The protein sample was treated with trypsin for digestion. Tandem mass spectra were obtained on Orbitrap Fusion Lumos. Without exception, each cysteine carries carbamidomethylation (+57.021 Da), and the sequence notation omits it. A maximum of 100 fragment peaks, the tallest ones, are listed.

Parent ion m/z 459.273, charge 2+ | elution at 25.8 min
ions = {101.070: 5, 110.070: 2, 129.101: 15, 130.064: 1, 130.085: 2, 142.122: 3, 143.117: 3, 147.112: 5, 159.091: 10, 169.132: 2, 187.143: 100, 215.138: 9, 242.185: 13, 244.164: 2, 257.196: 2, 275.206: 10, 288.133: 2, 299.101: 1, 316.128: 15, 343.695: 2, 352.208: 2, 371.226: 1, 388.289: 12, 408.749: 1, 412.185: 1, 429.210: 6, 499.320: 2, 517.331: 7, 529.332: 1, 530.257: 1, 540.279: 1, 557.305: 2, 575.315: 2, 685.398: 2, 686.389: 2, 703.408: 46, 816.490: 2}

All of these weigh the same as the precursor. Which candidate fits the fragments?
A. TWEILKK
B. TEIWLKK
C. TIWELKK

C, i.e. TIWELKK. In terms of matched b and y ions, the counts are 7 for A, 6 for B and 10 for C.

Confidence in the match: near certain, 99%
Peak labels: a2 (187.143) | y5 (703.408) | y1-H2O (129.101) | internal WE (316.128) | internal LK (242.185) | y3 (388.289) | y2 (275.206) | imm(W) (159.091) | b2 (215.138) | y4 (517.331) | internal IWE (429.210) | y1 (147.112) | y4-H2O (499.320) | y2-H2O (257.196) | y1-NH3 (130.085) | internal WE-CO (288.133) | y5-NH3++ (343.695) | y5-H2O (685.398) | y5++ (352.208) | y5-NH3 (686.389) | y6 (816.490) | internal WELK (557.305) | internal ELK (371.226) | b4 (530.257) | y6++ (408.749)